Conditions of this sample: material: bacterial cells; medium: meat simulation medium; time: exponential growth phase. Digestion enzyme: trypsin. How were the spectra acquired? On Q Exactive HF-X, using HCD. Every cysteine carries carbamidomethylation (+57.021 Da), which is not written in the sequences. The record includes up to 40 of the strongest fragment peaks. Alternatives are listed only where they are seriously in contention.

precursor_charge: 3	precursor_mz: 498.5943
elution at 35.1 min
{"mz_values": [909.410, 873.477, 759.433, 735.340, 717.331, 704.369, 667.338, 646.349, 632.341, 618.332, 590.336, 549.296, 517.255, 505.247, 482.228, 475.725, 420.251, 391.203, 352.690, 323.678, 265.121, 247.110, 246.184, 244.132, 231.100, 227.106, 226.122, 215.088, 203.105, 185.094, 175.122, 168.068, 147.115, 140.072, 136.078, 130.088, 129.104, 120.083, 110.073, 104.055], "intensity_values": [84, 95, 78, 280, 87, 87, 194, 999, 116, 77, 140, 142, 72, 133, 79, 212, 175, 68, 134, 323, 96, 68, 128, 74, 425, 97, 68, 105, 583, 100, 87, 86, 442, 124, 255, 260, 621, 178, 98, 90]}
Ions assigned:
147.12  y1 +K
246.18  y2 +V
420.25  y4 +SS
549.30  y5 +E
646.35  y6 +P
323.68  y6(2+)
759.43  y7 +I
873.48  y8 +N
632.34  y11(2+) +FDK
231.10  b2 +TE
735.34  b6
129.10  y1-18
130.09  y1-17
717.33  b6-18
203.11  a2
227.11  internal PE
244.13  internal DK
391.20  internal FDK
505.25  internal FDKN
120.08  imm. F
Call: TEFDKNIPESSVK
Probability: 0.99
Elemental formula: C65H104N16O24 | Matched intensity: 70% | Bond coverage: 8 of 12 | From protein: Toxic anion resistance protein (RAK27_16020, A0AAW9JZT9) | Organism: Carnobacterium maltaromaticum | Neutral mass: 1492.761 Da | Order taken from the database: T1-E2, F3-K5